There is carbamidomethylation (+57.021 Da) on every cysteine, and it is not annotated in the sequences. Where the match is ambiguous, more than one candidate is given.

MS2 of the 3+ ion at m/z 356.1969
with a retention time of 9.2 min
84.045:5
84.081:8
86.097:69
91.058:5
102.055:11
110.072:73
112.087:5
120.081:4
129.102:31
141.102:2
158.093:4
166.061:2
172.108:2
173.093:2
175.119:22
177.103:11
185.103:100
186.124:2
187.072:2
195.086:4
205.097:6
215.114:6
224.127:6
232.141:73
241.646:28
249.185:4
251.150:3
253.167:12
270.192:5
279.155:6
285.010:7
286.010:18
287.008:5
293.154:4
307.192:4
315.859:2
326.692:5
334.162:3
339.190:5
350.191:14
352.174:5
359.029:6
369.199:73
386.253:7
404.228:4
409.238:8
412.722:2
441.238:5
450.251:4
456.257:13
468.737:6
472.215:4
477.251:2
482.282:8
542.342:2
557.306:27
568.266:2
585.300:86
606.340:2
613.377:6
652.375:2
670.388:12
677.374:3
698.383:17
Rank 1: LREGELHGR
Posterior probability: 99%
Lower-ranked matches: none close
Modifications: none
Chemical formula: C44H75N17O14
Monoisotopic mass: 1065.5679 Da
Bonds covered: 7 of 8
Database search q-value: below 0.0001
Protein match: Glycosyl transferase (FRAAL1901, Q0RPI0)
Residues: 147-155
Residues whose order the peaks leave open: E3-G4
Fragment ions:
ion	m/z
immonium E-H2O	84.045
immonium L/I	86.097
immonium E	102.055
immonium H	110.072
immonium R-NH3	112.087
y1-NH3	158.093
y1	175.119
y3++	185.103
internal-EG	187.072
internal-HG	195.086
y2-NH3	215.114
y2	232.141
y4++	241.646
internal-LH	251.150
b2-NH3	253.167
b2	270.192
b5++	293.154
parent-H2O+++	350.191
y3-NH3	352.174
y3	369.199
b4	456.257
y8-NH3++	468.737
internal-REGE	472.215
y8++	477.251
y4	482.282
a5	557.306
b5	585.300
a6	670.388
b6	698.383

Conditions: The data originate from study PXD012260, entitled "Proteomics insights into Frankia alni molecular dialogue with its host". The sample was prepared from Frankia alni ACN14a. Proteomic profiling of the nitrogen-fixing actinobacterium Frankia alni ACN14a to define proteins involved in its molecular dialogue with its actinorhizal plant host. The enzyme used for digestion was trypsin. The measurements were made on Q Exactive.